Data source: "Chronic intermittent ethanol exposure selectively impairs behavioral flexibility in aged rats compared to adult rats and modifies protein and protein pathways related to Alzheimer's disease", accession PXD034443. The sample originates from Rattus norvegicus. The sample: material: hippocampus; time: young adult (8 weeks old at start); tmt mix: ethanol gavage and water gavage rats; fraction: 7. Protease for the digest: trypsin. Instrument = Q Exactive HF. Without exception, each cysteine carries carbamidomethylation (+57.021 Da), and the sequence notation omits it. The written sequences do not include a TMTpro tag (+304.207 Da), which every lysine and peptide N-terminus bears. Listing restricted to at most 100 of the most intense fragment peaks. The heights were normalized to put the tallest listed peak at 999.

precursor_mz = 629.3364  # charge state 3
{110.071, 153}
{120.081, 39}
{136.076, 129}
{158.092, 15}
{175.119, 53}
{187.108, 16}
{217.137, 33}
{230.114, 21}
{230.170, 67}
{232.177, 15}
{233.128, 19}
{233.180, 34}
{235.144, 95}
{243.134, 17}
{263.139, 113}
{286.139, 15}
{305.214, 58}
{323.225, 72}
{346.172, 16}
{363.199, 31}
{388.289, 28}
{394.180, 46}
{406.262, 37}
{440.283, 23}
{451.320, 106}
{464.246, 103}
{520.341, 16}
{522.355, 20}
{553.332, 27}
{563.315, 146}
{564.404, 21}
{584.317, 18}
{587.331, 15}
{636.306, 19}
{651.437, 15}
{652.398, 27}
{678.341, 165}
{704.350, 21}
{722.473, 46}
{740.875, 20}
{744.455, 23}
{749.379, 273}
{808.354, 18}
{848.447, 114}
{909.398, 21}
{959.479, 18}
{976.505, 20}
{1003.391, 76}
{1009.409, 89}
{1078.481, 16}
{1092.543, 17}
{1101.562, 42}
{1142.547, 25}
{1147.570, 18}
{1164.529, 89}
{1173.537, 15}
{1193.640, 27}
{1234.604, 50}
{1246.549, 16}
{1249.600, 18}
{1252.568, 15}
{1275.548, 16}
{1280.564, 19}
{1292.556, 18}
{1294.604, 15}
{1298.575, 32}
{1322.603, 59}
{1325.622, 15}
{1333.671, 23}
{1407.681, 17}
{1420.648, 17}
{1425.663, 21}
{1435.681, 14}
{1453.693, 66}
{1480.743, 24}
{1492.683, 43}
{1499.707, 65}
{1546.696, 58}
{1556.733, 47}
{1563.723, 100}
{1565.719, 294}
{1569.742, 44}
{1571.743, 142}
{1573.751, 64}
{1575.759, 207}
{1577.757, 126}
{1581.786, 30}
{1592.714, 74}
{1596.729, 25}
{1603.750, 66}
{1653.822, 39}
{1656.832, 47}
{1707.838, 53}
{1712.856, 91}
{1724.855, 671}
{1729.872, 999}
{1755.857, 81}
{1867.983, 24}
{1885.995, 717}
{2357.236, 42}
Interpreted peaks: 451.320 -> y1; 564.404 -> y2; 651.437 -> y3; 722.473 -> y4; 1147.570 -> y8; 1234.604 -> y9; 1333.671 -> y10; 1480.743 -> y11; 740.875 -> y11++; 406.262 -> b1; 553.332 -> b2; 652.398 -> b3; 1164.529 -> b8; 1322.603 -> b10; 1435.681 -> b11; 1294.604 -> a10; 1407.681 -> a11; 1885.995 -> prec; 120.081 -> imm F; 305.214 -> tag ion
Candidate sequences:
* TFVSGACDASIK with a sodium ion in place of a proton (+21.982 Da) (unlocalised) | 40%
* none of these | 60%